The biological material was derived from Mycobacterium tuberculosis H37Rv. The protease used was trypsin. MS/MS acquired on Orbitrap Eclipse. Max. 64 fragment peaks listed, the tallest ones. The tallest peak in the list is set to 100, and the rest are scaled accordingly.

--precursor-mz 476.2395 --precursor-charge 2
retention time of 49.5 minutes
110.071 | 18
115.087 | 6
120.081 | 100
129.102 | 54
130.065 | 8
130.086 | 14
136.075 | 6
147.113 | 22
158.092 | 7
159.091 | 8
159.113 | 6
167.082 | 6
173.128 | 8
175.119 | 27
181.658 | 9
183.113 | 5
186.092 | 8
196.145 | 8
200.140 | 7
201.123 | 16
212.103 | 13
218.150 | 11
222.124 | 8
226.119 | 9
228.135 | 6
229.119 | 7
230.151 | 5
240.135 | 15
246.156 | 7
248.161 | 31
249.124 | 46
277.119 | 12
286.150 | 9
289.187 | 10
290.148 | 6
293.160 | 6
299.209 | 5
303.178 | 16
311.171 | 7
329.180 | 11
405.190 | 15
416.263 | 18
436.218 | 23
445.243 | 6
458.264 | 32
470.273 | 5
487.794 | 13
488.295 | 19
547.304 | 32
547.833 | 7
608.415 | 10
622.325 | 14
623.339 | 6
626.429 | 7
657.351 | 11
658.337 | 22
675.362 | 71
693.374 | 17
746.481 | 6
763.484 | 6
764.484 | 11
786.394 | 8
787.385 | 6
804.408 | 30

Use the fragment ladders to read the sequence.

The precursor m/z of 476.2395 at charge 2+ translates to a neutral mass of 950.464 Da.

y ions in order from the C-terminus, measured from water plus a proton (19.018):
y1 175.119: +156.101 = R
y2 303.178: +128.059 = Q
y3 416.263: +113.085 = L/I
y4 547.304: +131.041 = M
y5 675.362: +128.058 = Q
y6 804.408: +129.046 = E
From the last y ion up to MH+: 147.06 = F

The peptide that matches is FEQMLQR, with a calculated mass of 950.464 Da. Note that the steps do not separate L from I.

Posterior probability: 0.99
What each peak is: 175.119: y1+, 303.178: y2+, 416.263: y3+, 547.304: y4+, 675.362: y5+, 804.408: y6+, 277.119: b2+, 158.092: y1-NH3+, 286.150: y2-NH3+, 658.337: y5-NH3+, 786.394: y6-H2O+, 787.385: y6-NH3+, 249.124: a2+, 120.081: imm. F